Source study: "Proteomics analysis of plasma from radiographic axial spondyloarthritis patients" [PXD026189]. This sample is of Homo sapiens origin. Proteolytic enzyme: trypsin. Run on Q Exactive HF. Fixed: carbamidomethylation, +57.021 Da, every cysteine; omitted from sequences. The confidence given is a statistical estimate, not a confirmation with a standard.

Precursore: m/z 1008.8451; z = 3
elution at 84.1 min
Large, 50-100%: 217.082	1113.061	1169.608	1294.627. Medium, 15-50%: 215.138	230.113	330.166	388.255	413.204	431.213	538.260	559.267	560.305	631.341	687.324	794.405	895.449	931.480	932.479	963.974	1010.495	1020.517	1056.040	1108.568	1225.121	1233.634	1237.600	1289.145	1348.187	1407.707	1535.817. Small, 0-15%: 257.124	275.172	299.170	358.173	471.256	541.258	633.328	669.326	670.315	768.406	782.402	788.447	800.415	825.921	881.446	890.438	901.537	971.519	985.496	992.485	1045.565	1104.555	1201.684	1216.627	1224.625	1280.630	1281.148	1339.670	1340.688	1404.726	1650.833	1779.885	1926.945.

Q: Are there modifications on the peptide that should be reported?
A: Yes. On the peptide: deamidation on Q12.

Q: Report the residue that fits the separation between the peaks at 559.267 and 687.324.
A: Observed difference: 128.057. Matching residue: glutamine (Q). Residue mass: 128.059.

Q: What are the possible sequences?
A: SELTQQLNALFQ(+0.98)DKLGEVNTYAGDLQK
Est. probability: 99%

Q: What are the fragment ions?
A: 275.172 y_2; 388.255 y_3; 560.305 y_5; 631.341 y_6; 794.405 y_7; 895.449 y_8; 1108.568 y_10; 1237.600 y_11; 1294.627 y_12; 1407.707 y_13; 1535.817 y_14; 768.406 y_14²⁺; 1650.833 y_15; 825.921 y_15²⁺; 1779.885 y_16; 890.438 y_16²⁺; 1926.945 y_17; 963.974 y_17²⁺; 1020.517 y_18²⁺; 1056.040 y_19²⁺; 1113.061 y_20²⁺; 1169.608 y_21²⁺; 1233.634 y_22²⁺; 1348.187 y_24²⁺; 1404.726 y_25²⁺; 217.082 b_2; 330.166 b_3; 431.213 b_4; 559.267 b_5; 687.324 b_6; 800.415 b_7; 985.496 b_9; 881.446 y_16-H2O²⁺; 1104.555 y_20-NH3²⁺; 1224.625 y_22-H2O²⁺; 1225.121 y_22-NH3²⁺; 1289.145 y_23-NH3²⁺; 1339.670 y_24-NH3²⁺; 413.204 b_4-H2O; 541.258 b_5-H2O; 669.326 b_6-H2O; 670.315 b_6-NH3; 782.402 b_7-H2O; 215.138 int. LT; 230.113 int. TQ; 257.124 int. QQ; 299.170 int. LNA; 358.173 int. TQQ; 471.256 int. LTQQ

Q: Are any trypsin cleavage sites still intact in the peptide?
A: Missed sites: 1, after K14.

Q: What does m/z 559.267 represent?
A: m/z: 559.267 | Ion: b_5 | Description: the first 5 residues (SELTQ), charge 1+

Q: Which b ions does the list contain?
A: b2, b3, b4, b5, b6, b7 and b9.

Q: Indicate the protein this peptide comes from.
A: Apolipoprotein A-IV (APOA4, P06727), residues 52 to 78.